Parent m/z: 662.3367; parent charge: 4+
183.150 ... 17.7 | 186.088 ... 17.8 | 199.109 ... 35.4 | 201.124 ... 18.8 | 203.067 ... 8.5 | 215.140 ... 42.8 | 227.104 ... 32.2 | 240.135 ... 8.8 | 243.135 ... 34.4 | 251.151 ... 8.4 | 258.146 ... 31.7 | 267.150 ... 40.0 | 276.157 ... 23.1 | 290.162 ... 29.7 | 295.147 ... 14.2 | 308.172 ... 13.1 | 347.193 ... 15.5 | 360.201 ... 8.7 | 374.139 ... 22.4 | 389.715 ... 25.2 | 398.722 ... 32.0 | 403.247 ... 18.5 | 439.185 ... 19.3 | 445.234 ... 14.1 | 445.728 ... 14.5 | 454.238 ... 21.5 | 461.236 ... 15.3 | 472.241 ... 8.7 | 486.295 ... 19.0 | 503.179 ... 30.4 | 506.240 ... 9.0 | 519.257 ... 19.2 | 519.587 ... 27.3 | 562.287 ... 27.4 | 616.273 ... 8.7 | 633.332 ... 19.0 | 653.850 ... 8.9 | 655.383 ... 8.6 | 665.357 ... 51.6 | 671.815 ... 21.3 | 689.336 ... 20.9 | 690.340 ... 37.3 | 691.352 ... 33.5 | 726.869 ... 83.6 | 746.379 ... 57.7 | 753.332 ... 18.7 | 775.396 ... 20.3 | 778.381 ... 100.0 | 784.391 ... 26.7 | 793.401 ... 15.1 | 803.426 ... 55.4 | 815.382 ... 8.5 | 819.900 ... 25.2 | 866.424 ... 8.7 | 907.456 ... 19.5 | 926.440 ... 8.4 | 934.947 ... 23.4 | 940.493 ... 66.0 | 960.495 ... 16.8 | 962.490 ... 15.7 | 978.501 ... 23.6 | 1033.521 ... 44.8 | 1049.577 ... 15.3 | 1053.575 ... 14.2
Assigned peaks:
| m/z | ion |
|---|---|
| 258.15 | y2-H2O |
| 276.16 | y2 |
| 290.16 | b2-H2O |
| 308.17 | b2 |
| 347.19 | y3 |
| 374.14 | internal-PEM(ox) |
| 403.25 | b3-H2O |
| 445.23 | b8-H2O²⁺ |
| 445.73 | b8-NH3²⁺ |
| 454.24 | b8²⁺ |
| 461.24 | y4 |
| 503.18 | internal-PEM(ox)E |
| 519.26 | y13³⁺ |
| 519.59 | y13³⁺ iso1 |
| 562.29 | y5 |
| 690.34 | y6 |
| 746.38 | y13-CH4SO²⁺ |
| 778.38 | y13²⁺ |
| 803.43 | y7 |
| 907.46 | b8 |
| 940.49 | y8 |
| 960.50 | b9-H2O |
| 978.50 | b9 |
| 1053.58 | y9 |
Putative peptide: (ac)-HKLVSDGQALPEM(ox)EIHLQTNAEK, 0.75; something unlisted, 0.25
Observed mass: 2645.318 Da

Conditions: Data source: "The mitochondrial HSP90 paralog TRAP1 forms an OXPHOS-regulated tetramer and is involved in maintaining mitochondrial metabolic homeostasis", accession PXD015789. Sample origin: Homo sapiens. The sample: strain: HEK293T; material: mitochondrial lysate pull-down; treatment: bait: TRAP1 wild type. Digestion protease: trypsin. How were the spectra acquired? On Q Exactive, using HCD.